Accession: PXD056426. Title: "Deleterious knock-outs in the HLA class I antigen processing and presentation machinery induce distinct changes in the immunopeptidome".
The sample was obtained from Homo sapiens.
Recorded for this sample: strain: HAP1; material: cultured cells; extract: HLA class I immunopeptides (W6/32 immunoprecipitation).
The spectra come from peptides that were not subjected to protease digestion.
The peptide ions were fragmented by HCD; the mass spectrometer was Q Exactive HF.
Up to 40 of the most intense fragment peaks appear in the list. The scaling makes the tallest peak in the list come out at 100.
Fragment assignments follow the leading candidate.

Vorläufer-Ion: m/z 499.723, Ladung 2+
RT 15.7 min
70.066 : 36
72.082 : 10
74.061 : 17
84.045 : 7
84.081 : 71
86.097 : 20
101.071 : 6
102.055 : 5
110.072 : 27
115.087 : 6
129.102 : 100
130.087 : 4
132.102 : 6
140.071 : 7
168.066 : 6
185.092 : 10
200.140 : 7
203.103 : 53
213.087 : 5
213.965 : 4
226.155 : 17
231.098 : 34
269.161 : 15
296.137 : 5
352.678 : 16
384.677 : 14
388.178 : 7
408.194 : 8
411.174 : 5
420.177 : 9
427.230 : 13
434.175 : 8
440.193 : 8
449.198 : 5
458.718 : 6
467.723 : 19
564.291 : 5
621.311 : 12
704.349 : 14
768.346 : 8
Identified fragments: {"y1 +L": 132.102, "y2 +H": 269.161, "y4 +GT": 427.230, "y5 +H": 564.291, "y6 +G": 621.311, "y7 +M(ox)": 768.346, "y7^2+": 384.677, "y8^2+ +E": 449.198, "b2 +TE": 231.098, "b8^2+": 434.175, "y7-CH4SO": 704.349, "y7-CH4SO^2+": 352.678, "y8-H2O^2+": 440.193, "b2-H2O": 213.087, "a1": 74.061, "a2": 203.103, "prec-CH4SO^2+": 467.723, "internal HGT": 296.137, "imm(E-H2O)": 84.045, "imm(L/I)": 86.097, "imm(E)": 102.055, "imm(H)": 110.072}
Proposed sequence: TEM(ox)GHGTHL
Confidence: confident
Bond coverage: 7 of 8
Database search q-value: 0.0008
Species: Homo sapiens
Neutral mass: 997.431 Da